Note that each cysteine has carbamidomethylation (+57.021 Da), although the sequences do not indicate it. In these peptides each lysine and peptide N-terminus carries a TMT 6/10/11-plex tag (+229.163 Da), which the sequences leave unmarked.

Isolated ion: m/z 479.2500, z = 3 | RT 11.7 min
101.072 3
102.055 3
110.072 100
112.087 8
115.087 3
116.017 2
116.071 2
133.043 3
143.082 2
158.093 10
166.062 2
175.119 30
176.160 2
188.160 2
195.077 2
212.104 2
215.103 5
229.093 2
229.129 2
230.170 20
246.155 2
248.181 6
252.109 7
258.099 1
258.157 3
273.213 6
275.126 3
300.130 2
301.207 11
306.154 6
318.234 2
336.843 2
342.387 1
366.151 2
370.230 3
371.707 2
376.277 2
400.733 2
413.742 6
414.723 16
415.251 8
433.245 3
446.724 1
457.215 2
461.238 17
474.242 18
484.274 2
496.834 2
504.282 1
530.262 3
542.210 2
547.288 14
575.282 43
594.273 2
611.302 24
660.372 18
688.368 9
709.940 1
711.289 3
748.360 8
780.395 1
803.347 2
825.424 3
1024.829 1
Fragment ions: 110.072 (imm. H), 112.087 (imm. R-NH3), 133.043 (imm. C(cam)), 158.093 (y1-NH3), 175.119 (y1), 229.093 (int NN), 229.129 (y2-NH3), 230.170 (whole tag), 246.155 (y2), 252.109 (int HN), 273.213 (a1), 275.126 (int HH), 300.130 (int NNA), 301.207 (b1), 306.154 (y5++), 366.151 (int HNN), 433.245 (a2), 457.215 (y4-NH3), 461.238 (b2), 474.242 (y4), 547.288 (a3), 575.282 (b3), 594.273 (y5-NH3), 611.302 (y5), 660.372 (a4), 688.368 (b4), 748.360 (y6), 825.424 (b5)
Candidates, best first:
1. ACNIHHNNAR 90%
Molecular formula: C55[13C]4H95N22[15N]O17S
Precursor error: +12.5 ppm
Share of listed intensity explained: 79%
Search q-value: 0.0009
Protein's organism: Mus musculus
Neutral mass: 1434.728 Da

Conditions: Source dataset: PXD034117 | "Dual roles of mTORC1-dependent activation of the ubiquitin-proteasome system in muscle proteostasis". In terms of species, the sample is from Mus musculus. The sample was digested using trypsin. Spectrometer: Q Exactive HF.